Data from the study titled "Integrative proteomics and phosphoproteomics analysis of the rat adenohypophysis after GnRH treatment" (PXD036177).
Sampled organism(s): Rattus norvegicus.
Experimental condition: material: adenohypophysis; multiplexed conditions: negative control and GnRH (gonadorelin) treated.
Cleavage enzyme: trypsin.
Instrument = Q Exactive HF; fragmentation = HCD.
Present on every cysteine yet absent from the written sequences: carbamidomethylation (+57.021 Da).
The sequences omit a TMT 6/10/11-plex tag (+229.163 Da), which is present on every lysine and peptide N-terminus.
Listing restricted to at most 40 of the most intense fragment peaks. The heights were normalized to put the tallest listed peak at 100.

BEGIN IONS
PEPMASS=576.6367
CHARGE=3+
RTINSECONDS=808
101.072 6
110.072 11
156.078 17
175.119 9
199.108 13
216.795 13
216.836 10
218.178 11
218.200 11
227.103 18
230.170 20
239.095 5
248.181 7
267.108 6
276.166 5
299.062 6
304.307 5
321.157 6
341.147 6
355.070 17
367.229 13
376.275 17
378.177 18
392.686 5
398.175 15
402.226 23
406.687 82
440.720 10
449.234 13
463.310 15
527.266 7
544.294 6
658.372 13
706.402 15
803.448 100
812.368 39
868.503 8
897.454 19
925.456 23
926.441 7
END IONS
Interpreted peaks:
y5+ 803.45
b5++ 406.69
b5+ 812.37
b6+ 925.46
y5++ 402.23
cleaved tag 230.17
a6+ 897.45
internal-PE 227.10
b4++ 378.18
y1+ 376.28
b5-NH3++ 398.18
y2+ 463.31
y4+ 706.40
internal-PE-CO 199.11
b1+ 367.23
imm. H 110.07
b2+ 527.27
internal-PEN 341.15
y8++ 544.29
b3++ 321.16
Top hit: HCNNGIPENSK, probability 99%
Formula: C66[13C]8H120N20[15N]2O23S | Theoretical neutral mass: 1726.8826 Da | Precursor mass error: +3.3 ppm | Share of listed intensity explained: 71% | Cleavages seen: 9 of 10 | Source protein: Protein Niban 2 (Niban2, B4F7E8) | Residues: 193-203 | Species: Rattus norvegicus | Measured neutral mass: 1726.888 Da | Residues whose order the peaks leave open: E8-N9